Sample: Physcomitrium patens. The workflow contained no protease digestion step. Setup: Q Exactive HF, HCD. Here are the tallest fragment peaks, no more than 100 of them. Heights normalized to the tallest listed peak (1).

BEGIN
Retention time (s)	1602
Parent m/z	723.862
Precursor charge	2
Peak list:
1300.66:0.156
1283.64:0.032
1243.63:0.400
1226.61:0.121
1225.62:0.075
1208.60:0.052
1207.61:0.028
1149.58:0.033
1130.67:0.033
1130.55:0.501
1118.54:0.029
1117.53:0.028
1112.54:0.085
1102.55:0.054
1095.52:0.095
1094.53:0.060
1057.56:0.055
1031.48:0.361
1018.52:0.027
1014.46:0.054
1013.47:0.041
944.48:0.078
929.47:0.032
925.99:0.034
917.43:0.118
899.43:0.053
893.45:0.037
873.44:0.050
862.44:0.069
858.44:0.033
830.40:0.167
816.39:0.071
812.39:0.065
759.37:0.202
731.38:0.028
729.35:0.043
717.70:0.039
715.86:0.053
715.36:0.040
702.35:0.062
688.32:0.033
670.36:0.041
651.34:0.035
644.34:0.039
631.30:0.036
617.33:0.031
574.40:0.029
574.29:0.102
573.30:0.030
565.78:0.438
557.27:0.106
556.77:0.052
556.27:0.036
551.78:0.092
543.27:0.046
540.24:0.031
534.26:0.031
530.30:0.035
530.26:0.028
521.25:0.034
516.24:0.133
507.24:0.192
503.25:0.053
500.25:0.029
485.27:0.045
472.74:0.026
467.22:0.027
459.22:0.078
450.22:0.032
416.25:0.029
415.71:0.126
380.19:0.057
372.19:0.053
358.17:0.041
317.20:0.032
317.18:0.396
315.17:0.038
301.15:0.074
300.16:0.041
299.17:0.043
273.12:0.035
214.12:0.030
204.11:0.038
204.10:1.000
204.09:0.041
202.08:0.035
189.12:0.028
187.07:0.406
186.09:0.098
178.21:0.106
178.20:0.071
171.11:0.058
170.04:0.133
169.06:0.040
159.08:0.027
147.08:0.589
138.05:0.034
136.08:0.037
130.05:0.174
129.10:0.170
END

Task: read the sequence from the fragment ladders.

A neutral mass of 1445.709 Da follows from the precursor at m/z 723.862 with charge 2+.

y series from the C-terminal end, starting value H2O + H+ (19.018):
y1 147.08: +128.06 = Q
y2 204.10: +57.02 = G
y3 317.18: +113.08 = L/I
y4 416.25: +99.07 = V
y5 530.30: +114.05 = N
y6 617.33: +87.03 = S
y(n) 873.44: +256.11 = possibly Q + Q
y(n) 944.48: +71.04 = A
MH+ exceeds the last y ion by 502.24, corresponding to an unassigned stretch

b series read N-terminus first; origin at a proton (1.007):
b(n) 187.07: +186.06 = possibly W, or A + D, or E + G (order not shown)
b(n) 315.17: +128.10 = K
b(n) 503.25: +188.08 = possibly G + M, or S + T (order not shown)
b(n) 574.29: +71.04 = A
b(n) 631.30: +57.01 = G
b(n) 688.32: +57.02 = G
b(n) 759.37: +71.05 = A
b(n) 830.40: +71.03 = A
b(n) 917.43: +87.03 = S
b(n) 1031.48: +114.05 = N
b(n) 1130.55: +99.07 = V
b(n) 1243.63: +113.08 = L/I
b(n) 1300.66: +57.03 = G
What is left from the last b ion to MH+ less water: 128.05 = Q

Combined: <186.06>K<188.08>AGGAASNVLGQ. These steps give only the mass of each gap. L stands for leucine or isoleucine, which have the same mass.

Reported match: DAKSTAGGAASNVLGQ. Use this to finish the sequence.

186.06 Da is DA, whose residues add up to 186.064.
188.08 Da is ST, whose residues add up to 188.080.
Whole peptide: calculated 1445.711 Da, measured 1445.709.

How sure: 0.99
Annotated peaks:
y1-17	130.05
y1	147.08
a2	159.08
b2-18	169.06
int LG	171.11
y2-18	186.09
b2	187.07
int SN	202.08
y2	204.10
int NV	214.12
int ASN	273.12
y3-18	299.17
y3-17	300.16
int SNV	301.15
b3	315.17
y3	317.18
int ASNV	372.19
b9^2	380.19
b10^2	415.71
y4	416.25
b11-18^2	450.22
b11^2	459.22
b5	503.25
b12-18^2	507.24
b12^2	516.24
y5	530.30
b6-18	556.27
b13-18^2	556.77
b13-17^2	557.27
b13^2	565.78
b6	574.29
y6	617.33
b7	631.30
y7-18	670.36
b8	688.32
b9	759.37
b10-18	812.39
b10	830.40
y10	873.44
b11-18	899.43
b11	917.43
y11	944.48
b12-18	1013.47
b12-17	1014.46
b12	1031.48
a13	1102.55
b13-18	1112.54
b13	1130.55
b14-18	1225.62
b14-17	1226.61
b14	1243.63
b15	1300.66